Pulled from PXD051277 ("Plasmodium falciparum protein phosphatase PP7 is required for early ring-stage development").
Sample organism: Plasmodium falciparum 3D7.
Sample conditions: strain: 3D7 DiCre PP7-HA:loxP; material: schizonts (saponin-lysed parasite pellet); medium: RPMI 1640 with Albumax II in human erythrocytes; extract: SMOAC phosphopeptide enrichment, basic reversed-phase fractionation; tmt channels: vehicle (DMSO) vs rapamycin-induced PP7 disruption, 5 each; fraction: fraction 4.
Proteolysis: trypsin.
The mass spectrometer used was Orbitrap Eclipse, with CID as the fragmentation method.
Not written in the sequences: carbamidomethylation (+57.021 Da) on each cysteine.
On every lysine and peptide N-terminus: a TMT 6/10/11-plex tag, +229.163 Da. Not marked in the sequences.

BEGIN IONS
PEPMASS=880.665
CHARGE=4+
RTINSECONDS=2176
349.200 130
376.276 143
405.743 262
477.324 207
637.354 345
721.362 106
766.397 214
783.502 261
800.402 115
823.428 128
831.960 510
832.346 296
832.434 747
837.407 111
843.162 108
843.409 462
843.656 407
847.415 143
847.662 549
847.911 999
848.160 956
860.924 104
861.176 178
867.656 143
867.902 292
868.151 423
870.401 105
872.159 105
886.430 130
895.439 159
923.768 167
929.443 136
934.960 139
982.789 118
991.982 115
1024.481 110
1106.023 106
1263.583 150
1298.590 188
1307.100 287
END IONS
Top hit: RNQS(ph)ISSNNNNNNNKEEEEECTK
Probability: 0.90
Formula: C128[13C]12H231N41[15N]3O57PS
Theoretical neutral mass: 3518.6302 Da
Share of listed intensity explained: 15%
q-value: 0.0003
Source protein: Uncharacterized protein (PF3D7_0113200, B9ZSJ1)
Residues: 185-207
Observed mass: 3518.631 Da
Residues the ladder does not order: R1-E17
Ions assigned: [(376.276, "y1"), (477.324, "y2"), (637.354, "y3"), (766.397, "y4"), (895.439, "y5"), (1024.481, "y6"), (349.200, "b4-98^2"), (405.743, "b5-98^2")]